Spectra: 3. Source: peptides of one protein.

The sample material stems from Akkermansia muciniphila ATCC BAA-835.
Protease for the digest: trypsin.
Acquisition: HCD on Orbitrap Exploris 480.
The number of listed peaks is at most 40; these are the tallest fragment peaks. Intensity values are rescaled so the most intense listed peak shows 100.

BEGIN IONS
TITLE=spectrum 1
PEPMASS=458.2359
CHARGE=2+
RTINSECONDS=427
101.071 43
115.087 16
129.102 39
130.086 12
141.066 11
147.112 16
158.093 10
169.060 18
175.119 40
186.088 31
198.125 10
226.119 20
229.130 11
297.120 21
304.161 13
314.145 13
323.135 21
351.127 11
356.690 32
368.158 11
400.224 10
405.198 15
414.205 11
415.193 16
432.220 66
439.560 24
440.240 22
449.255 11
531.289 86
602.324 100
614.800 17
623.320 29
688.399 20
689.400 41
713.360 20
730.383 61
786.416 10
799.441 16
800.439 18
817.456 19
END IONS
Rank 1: ANQAVQER (prob. 99%)
Annotation: 175.119 = y1, 304.161 = y2, 432.220 = y3, 531.289 = y4, 602.324 = y5, 730.383 = y6, 186.088 = b2, 314.145 = b3, 414.205 = y3-H2O, 415.193 = y3-NH3, 713.360 = y6-NH3, 356.690 = y6-H2O^2, 169.060 = b2-NH3, 297.120 = b3-NH3, 368.158 = b4-NH3, 158.093 = a2, 101.071 = imm Q

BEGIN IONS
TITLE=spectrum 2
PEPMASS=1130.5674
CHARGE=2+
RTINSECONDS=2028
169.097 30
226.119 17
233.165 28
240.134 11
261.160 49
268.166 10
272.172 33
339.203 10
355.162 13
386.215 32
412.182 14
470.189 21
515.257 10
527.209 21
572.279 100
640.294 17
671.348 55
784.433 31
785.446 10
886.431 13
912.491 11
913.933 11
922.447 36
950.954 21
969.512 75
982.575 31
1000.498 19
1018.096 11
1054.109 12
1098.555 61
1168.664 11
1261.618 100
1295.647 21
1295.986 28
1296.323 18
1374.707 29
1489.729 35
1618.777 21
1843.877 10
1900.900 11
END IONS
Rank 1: LFVGPQEDIYEGQIVGENPR (prob. 99%)
Annotation: 272.172 = y2, 386.215 = y3, 515.257 = y4, 572.279 = y5, 671.348 = y6, 784.433 = y7, 912.491 = y8, 969.512 = y9, 1098.555 = y10, 1261.618 = y11, 1374.707 = y12, 1489.729 = y13, 1618.777 = y14, 1843.877 = y16, 922.447 = y16^2, 1900.900 = y17, 950.954 = y17^2, 1000.498 = y18^2, 261.160 = b2, 886.431 = b8, 913.933 = y16-NH3^2, 233.165 = a2, 226.119 = internal-PQ, 355.162 = internal-PQE, 412.182 = internal-GPQE, 470.189 = internal-PQED

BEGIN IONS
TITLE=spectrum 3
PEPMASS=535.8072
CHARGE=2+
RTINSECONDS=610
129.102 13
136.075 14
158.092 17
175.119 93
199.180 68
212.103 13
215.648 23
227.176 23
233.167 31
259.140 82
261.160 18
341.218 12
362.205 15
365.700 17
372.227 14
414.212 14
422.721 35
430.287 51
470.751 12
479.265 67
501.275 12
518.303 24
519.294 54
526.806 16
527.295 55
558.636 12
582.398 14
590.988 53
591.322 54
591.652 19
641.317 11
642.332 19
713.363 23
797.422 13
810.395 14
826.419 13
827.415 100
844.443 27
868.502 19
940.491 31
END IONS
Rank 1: ILNANDRVR (prob. 99%)
Annotation: 175.119 = y1, 430.287 = y3, 365.700 = y6^2, 844.443 = y7, 422.721 = y7^2, 479.265 = y8^2, 227.176 = b2, 341.218 = b3, 641.317 = b6, 797.422 = b7, 158.092 = y1-NH3, 642.332 = y5-NH3, 713.363 = y6-NH3, 826.419 = y7-H2O, 827.415 = y7-NH3, 414.212 = y7-NH3^2, 940.491 = y8-NH3, 470.751 = y8-NH3^2, 199.180 = a2, 526.806 = precursor-H2O^2, 527.295 = precursor-NH3^2

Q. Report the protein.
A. Large ribosomal subunit assembly factor BipA (bipA, B2UQ24).

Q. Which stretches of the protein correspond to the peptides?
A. ANQAVQER (36-43), LFVGPQEDIYEGQIVGENPR (515-534), ILNANDRVR (596-604).

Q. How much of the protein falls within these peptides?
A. 37 of 611 residues (6%).